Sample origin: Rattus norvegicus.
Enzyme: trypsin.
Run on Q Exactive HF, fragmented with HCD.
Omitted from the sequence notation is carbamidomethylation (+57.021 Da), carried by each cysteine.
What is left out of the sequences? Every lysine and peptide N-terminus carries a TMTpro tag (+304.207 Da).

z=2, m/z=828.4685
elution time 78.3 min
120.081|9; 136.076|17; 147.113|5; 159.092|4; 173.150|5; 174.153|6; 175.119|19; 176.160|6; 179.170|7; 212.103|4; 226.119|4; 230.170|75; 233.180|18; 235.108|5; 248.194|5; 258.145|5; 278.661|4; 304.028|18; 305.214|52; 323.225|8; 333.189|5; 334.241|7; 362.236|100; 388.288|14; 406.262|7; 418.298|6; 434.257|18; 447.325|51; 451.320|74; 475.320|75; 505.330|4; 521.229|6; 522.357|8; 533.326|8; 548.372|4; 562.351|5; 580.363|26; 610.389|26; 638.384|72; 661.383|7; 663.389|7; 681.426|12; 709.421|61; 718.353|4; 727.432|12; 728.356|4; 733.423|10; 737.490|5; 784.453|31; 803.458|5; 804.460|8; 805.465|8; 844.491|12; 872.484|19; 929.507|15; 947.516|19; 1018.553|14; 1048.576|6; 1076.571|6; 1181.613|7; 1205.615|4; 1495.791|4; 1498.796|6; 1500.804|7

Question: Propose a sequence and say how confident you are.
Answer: GIYAYGFEK - confident

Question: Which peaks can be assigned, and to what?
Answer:
120.081: F immonium
136.076: Y immonium
235.108: internal YA
305.214: intact tag
334.241: a1
362.236: b1
447.325: a2
451.320: y1
475.320: b2
562.351: y2-H2O
580.363: y2
610.389: a3
638.384: b3
681.426: a4
709.421: b4
727.432: y3
784.453: y4
844.491: a5
872.484: b5
929.507: b6
947.516: y5
1018.553: y6
1048.576: a7
1076.571: b7
1181.613: y7
1205.615: b8

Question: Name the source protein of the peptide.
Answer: Eukaryotic initiation factor 4A-II (Eif4a2, Q5RKI1), residues 47 to 55 (not unique: other genes encoding it, 3).

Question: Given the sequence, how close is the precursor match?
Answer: Error +0.5 ppm vs. calculated m/z 828.4681.